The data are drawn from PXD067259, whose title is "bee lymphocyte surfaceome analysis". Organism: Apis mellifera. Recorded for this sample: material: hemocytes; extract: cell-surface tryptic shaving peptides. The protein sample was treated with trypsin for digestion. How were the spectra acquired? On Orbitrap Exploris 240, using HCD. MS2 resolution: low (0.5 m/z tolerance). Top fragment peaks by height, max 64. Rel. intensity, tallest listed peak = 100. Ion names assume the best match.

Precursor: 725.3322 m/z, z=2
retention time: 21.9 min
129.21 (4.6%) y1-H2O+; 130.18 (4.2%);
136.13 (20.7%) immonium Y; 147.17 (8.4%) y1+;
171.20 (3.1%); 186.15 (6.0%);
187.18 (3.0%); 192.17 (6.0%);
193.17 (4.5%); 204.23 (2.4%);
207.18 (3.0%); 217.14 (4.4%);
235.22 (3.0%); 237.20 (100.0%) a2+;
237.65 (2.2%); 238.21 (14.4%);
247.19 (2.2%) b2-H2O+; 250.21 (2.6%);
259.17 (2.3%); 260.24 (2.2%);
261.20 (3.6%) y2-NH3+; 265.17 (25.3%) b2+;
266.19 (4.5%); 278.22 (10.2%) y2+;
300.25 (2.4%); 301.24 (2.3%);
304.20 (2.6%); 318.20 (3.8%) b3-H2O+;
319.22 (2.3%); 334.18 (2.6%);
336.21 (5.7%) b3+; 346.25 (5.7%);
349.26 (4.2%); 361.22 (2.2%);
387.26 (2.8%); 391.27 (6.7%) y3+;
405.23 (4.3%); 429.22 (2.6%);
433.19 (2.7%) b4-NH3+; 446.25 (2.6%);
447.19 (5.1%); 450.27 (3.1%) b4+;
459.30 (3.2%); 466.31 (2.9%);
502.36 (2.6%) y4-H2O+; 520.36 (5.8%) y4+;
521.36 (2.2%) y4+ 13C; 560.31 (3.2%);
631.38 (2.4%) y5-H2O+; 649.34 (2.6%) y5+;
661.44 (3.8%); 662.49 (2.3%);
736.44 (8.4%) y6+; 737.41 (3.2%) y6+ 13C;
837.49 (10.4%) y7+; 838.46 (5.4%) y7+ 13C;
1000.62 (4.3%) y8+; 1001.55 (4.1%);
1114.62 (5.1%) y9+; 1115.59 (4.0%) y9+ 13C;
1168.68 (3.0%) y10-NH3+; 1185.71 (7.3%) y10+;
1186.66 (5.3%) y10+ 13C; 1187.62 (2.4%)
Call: TYANYTSEELMK (confident, 99%)
Mods: none
Calculated mass: 1448.6493 Da
Precursor mass error: +0.3 ppm
Share of listed intensity explained: 67%
Protein match: Enoyl-[acyl-carrier-protein] reductase, mitochondrial (LOC411662, A0A7M7R813)
Residues: 132-143
Observed mass: 1448.650 Da
Residues whose order the peaks leave open: T1-Y2